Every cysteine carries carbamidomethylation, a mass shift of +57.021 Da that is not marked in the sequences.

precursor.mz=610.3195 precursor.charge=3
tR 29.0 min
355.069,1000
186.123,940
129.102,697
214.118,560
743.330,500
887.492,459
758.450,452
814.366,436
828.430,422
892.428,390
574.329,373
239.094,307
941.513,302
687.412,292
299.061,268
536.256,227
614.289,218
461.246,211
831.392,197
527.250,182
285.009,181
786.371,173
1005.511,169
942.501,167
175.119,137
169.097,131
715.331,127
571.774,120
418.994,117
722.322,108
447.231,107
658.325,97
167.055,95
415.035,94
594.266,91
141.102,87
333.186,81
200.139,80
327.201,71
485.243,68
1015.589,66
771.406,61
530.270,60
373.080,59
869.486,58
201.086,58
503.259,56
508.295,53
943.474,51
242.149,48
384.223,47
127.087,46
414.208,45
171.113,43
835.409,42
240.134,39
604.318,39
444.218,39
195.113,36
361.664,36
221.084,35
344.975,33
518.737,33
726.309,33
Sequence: RQEAEEAKEALLQASR, very strong
Modified residues: none; Calculated monoisotopic mass: 1827.9439 Da; Backbone bonds with an ion: 12 of 15; Taxon: Homo sapiens; Order not fixed by the main ion series: R1-E3, A14-S15
Peaks accounted for: 175.119 [y1], 333.186 [y3], 461.246 [y4], 574.329 [y5], 687.412 [y6], 758.450 [y7], 887.492 [y8], 1015.589 [y9], 508.295 [y9 2+], 414.208 [b3], 485.243 [b4], 614.289 [b5], 743.330 [b6], 814.366 [b7], 536.256 [b9 2+], 571.774 [b10 2+], 444.218 [y4-NH3], 869.486 [y8-H2O], 726.309 [b6-NH3], 527.250 [b9-H2O 2+], 715.331 [a6], 786.371 [a7], 604.318 [prec-H2O 3+]

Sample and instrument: Source organism: Homo sapiens. The sample: clinical group: rheumatoid arthritis; material: CD8+ T cells; treatment: tocilizumab; time: 4 months; method: LC-MS/MS Q Exactive. Fragmented using HCD.